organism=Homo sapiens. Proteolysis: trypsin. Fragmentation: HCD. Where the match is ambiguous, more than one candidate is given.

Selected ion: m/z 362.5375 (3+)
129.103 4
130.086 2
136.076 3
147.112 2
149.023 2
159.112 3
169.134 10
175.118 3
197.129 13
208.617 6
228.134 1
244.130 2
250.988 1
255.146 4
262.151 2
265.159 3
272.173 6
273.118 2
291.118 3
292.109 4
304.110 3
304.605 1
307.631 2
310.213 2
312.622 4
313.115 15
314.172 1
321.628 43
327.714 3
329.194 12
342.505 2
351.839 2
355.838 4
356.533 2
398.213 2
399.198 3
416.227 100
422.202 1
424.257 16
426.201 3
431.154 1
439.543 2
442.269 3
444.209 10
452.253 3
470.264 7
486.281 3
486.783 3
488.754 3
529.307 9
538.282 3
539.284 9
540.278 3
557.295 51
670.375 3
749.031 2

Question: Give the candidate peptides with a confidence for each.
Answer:
* DKAELISGPR [99%]

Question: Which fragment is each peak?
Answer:
y(1) 175.118
y(4) 2+ 208.617
b(2) 244.130
y(2)-NH3 255.146
y(5) 2+ 265.159
y(2) 272.173
internal AEL 314.172
y(3) 329.194
prec-H2O 3+ 356.533
y(4)-H2O 398.213
y(4)-NH3 399.198
y(4) 416.227
b(4)-H2O 426.201
internal KAEL 442.269
b(4) 444.209
y(5) 529.307
b(5)-H2O 539.284
b(5) 557.295
b(6) 670.375

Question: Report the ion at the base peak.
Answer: mz=416.227; ion=y(4); description=the last 4 residues (SGPR), charge 1+

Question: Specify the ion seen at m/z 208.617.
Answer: Peak at m/z 208.617, assigned y(4) 2+: the last 4 residues (SGPR), charge 2+.

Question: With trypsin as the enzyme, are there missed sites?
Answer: Count: 1. Location: after K2.

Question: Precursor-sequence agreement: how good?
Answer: Error +2.8 ppm vs. calculated m/z 362.5365.